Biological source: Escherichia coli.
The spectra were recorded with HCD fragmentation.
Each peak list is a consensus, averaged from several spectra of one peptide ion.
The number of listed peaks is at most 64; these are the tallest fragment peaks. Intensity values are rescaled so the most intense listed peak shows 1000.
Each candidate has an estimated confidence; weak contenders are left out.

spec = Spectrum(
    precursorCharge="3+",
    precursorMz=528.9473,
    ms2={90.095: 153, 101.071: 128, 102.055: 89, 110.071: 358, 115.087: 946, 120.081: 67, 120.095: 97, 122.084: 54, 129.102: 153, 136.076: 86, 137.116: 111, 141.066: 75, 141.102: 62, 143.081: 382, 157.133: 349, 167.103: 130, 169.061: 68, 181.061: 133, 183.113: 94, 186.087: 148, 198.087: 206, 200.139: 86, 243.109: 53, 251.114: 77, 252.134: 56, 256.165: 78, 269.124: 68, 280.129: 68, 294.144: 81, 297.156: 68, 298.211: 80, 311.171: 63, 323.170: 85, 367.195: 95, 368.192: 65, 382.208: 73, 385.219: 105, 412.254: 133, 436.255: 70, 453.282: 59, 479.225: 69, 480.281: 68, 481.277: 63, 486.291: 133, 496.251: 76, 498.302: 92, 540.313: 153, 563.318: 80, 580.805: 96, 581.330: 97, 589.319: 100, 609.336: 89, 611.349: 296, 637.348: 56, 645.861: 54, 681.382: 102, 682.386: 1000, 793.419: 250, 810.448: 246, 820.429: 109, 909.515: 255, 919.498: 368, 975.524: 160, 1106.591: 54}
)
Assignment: AALANM(cam)VQAAQNLR(cam)
P(correct): 0.60
Ion assignments: 101.071 is immonium Q | 115.087 is a2 | 143.081 is b2 | 256.165 is b3